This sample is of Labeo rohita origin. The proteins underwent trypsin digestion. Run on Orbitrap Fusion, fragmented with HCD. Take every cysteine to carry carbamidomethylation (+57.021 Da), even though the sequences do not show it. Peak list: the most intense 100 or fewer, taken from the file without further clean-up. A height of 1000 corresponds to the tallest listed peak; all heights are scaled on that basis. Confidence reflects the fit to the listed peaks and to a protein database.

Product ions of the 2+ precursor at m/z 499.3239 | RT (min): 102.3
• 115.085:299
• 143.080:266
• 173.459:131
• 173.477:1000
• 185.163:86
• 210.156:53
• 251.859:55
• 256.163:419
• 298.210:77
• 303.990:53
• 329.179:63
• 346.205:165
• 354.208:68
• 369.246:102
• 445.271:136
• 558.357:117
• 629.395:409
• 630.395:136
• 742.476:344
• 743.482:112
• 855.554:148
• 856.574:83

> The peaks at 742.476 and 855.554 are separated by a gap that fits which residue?
The gap equals 113.078 and corresponds to leucine or isoleucine (L/I), which has a residue mass of 113.084.

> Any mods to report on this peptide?
Yes, it carries carbamylation on the N-terminus.

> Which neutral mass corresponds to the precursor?
By the relation M = (m/z − 1.00728) × 2, M is 996.633 Da.

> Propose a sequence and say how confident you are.
* [Carbamyl]-VLLALVQAK (highly likely, 85%)

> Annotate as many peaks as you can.
115.09 (a1), 143.08 (b1), 256.16 (b2), 298.21 (internal LLA), 329.18 (y3-NH3), 346.21 (y3), 369.25 (b3), 445.27 (y4), 558.36 (y5), 629.40 (y6), 630.40 (y6 M+1), 742.48 (y7), 743.48 (y7 M+1), 855.55 (y8)

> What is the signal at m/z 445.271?
The signal at m/z 445.271 is annotated y4: the last 4 residues (VQAK), charge 1+.

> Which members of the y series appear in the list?
y3, y4, y5, y6, y7 and y8.

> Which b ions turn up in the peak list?
b1, b2 and b3.

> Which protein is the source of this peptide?
Annexin (ROHU_034122, A0A498L6W7), residues 169 to 177.